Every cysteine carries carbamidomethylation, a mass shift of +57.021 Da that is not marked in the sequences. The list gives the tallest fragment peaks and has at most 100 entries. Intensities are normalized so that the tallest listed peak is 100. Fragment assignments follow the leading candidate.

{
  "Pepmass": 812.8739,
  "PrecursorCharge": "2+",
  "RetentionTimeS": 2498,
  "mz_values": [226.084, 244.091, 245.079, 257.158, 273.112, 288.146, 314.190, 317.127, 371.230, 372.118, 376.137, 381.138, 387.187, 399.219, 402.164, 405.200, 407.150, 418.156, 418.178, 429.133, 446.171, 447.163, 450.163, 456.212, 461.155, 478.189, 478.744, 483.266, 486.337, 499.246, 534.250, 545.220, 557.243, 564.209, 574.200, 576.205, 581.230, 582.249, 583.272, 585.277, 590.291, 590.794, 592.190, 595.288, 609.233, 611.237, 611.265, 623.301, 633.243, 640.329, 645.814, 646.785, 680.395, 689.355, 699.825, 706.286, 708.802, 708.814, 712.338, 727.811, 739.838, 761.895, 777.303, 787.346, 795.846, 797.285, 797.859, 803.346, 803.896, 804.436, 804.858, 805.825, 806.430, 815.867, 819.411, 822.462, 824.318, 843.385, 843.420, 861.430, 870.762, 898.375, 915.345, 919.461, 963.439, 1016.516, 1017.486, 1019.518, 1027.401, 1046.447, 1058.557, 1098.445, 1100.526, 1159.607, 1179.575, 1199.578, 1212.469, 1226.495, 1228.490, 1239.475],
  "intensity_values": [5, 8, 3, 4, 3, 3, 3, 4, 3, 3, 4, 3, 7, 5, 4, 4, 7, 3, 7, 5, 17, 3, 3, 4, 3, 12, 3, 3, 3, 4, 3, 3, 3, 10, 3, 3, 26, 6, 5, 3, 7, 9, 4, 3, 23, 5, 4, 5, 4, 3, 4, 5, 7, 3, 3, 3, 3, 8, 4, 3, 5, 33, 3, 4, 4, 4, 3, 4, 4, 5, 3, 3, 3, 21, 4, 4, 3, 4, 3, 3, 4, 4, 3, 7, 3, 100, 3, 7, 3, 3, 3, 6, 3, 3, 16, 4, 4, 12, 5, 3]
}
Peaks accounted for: 486.337 (y_4), 804.436 (y_7), 919.461 (y_8), 1016.516 (y_9), 1179.575 (y_10), 590.291 (y_10²⁺), 317.127 (b_3), 446.171 (b_4), 609.233 (b_5), 706.286 (b_6), 257.158 (y_2-NH3), 645.814 (y_11-H2O²⁺), 590.794 (y_10²⁺ isotope)
Peptide: AMNEYPDSCAVLVR (90%)
Mods: only the fixed ones; Elemental formula: C68H109N19O23S2; Monoisotopic mass: 1623.7385 Da; Mass error: -3.2 ppm; Explained intensity: 32%; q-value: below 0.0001; Protein match: Methylthioribulose-1-phosphate dehydratase (APIP, Q96GX9); Location: 180-193; Organism: Homo sapiens; Cleavage: one end was not made by the enzyme

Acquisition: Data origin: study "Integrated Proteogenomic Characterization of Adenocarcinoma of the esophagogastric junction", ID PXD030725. Sample organism: Homo sapiens. Experimental condition: material: esophagogastric junction tissue. Cleaved with trypsin. Instrument = autoflex.